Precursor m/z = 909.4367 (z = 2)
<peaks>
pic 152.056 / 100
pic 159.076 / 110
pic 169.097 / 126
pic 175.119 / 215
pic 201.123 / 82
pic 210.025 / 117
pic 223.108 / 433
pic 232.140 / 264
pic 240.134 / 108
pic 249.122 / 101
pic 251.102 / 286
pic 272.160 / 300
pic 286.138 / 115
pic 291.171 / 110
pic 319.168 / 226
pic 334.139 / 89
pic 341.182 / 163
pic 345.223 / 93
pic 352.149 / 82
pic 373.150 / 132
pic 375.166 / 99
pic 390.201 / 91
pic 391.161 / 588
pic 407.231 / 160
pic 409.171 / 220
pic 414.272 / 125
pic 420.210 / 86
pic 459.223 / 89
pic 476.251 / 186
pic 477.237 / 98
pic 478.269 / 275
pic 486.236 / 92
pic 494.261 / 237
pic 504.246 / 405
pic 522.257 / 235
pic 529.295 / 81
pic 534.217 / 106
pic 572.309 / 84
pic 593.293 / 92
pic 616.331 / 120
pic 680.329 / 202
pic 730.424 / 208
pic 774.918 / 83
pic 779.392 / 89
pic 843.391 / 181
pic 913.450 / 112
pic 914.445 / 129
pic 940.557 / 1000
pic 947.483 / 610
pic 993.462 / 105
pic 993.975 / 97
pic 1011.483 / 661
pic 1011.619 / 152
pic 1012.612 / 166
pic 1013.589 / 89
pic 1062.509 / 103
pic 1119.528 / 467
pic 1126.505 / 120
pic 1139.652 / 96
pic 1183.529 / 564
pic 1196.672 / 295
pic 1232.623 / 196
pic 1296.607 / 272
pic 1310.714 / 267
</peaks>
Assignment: SYTGLIGDPAYSDAM[+15.9949]IK 99%
Modifications: oxidation on M15; Calculated mass: 1816.8553 Da; Share of listed intensity explained: 57%; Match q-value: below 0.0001; Protein: Aromatic amino acid aminotransferase (tyrB, Q5LM44); Protein positions: 64-80; Neutral mass: 1816.859 Da; Order not fixed by the main ion series: S1-Y2, P9-A10, M15-K17
Fragment matches:
223.108,a2
251.102,b2
272.160,internal-TGL
286.138,internal-IGD
334.139,b3-H2O
352.149,b3
390.201,y3-NH3
391.161,b4-H2O
407.231,y3
409.171,b4
414.272,y4-CH4SO
478.269,y4
494.261,a5
504.246,b5-H2O
522.257,b5
529.295,y5-CH4SO
534.217,internal-PAYSD
593.293,y5
616.331,y6-CH4SO
680.329,y6
779.392,y7-CH4SO
843.391,y7
947.483,y9-CH4SO
993.462,y9-H2O
1011.483,y9
1062.509,y10-CH4SO
1119.528,y11-CH4SO
1126.505,y10
1183.529,y11
1296.607,y12
Apparently also in the isolation window: FTGSLNGQAPISGQLIGR (2+, m/z 908.49): y1 175.119, y2 232.140, b2 249.122, y3 345.223, y7 730.424, y9 940.557, y11 1139.652, y12 1196.672, y13 1310.714

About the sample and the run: Organisms in this study: Alteromonas macleodii and Ruegeria pomeroyi DSS-3. Conditions of this sample: strain: DSS-3; material: cells; medium: glucose + acetate. The protein sample was treated with trypsin for digestion. Instrument = Orbitrap Fusion.